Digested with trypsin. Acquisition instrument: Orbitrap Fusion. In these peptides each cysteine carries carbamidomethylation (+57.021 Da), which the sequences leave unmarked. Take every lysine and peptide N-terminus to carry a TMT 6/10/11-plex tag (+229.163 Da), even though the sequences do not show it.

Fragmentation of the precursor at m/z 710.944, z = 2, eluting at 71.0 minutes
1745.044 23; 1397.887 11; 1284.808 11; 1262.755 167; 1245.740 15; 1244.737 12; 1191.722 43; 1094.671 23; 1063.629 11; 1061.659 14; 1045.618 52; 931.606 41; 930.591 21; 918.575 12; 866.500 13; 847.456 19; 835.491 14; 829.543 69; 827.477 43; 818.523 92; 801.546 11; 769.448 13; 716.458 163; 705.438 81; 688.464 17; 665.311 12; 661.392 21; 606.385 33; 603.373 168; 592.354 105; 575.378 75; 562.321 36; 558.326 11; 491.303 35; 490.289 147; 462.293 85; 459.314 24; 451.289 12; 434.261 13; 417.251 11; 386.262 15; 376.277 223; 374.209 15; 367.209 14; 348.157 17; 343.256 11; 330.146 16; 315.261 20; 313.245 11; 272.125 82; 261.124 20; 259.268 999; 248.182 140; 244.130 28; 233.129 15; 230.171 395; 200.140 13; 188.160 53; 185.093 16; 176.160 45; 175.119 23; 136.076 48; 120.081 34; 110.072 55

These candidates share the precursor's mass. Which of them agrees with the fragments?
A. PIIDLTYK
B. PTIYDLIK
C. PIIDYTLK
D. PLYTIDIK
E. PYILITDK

Candidate E: PYILITDK.

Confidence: 99%
Fragment assignments: imm Y at 136.076, tag ion at 230.171, y1 at 376.277, a2 at 462.293, b2 at 490.289, y2 at 491.303, a3 at 575.378, y3 at 592.354, b3 at 603.373, a4 at 688.464, y4 at 705.438, b4 at 716.458, a5 at 801.546, y5 at 818.523, b5 at 829.543, b6 at 930.591, y6 at 931.606, b7 at 1045.618, y7 at 1094.671